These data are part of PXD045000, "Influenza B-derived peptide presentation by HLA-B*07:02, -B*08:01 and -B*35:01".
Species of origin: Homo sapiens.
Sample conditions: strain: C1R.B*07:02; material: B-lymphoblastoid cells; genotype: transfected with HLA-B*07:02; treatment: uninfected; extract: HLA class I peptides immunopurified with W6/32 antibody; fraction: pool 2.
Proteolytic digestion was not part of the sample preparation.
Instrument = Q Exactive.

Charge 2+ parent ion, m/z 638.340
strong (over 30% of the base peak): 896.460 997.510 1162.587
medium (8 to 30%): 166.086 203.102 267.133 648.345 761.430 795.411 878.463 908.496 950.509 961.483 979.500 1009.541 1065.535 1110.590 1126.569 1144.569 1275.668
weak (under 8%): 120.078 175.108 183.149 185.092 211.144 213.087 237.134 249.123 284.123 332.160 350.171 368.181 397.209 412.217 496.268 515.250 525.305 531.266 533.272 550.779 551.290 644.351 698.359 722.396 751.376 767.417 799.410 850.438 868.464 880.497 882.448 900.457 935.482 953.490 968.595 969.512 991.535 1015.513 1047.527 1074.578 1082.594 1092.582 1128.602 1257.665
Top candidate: IPDAKHVFTTF
How sure: 0.99
PTMs: none; Chemical formula: C61H90N14O16; Theoretical neutral mass: 1274.6659 Da; Share of listed intensity explained: 59%; Bond coverage: 9 of 10; Protein: Transmembrane protein 70, mitochondrial (TMEM70, Q9BUB7); Order not fixed by the main ion series: H6-V7
Assigned peaks:
- y1, 166.086
- y2, 267.133
- y3, 368.181
- y4, 515.250
- y6, 751.376
- y8, 950.509
- y9, 1065.535
- y9++, 533.272
- y10, 1162.587
- b2, 211.144
- b4, 397.209
- b5, 525.305
- b7, 761.430
- b8, 908.496
- b9, 1009.541
- b10, 1110.590
- y2-H2O, 249.123
- y3-H2O, 350.171
- y9-H2O, 1047.527
- y10-H2O, 1144.569
- b6-H2O, 644.351
- b9-H2O, 991.535
- b9-H2O++, 496.268
- b10-H2O, 1092.582
- a2, 183.149
- a8, 880.497
- a10, 1082.594
- precursor, 1275.668
- int(TT-CO), 175.108
- int(PD-CO), 185.092
- int(TT), 203.102
- int(PD), 213.087
- int(HV), 237.134
- int(PDA), 284.123
- int(PDAK), 412.217
- int(PDAKHV), 648.345
- F immonium, 120.078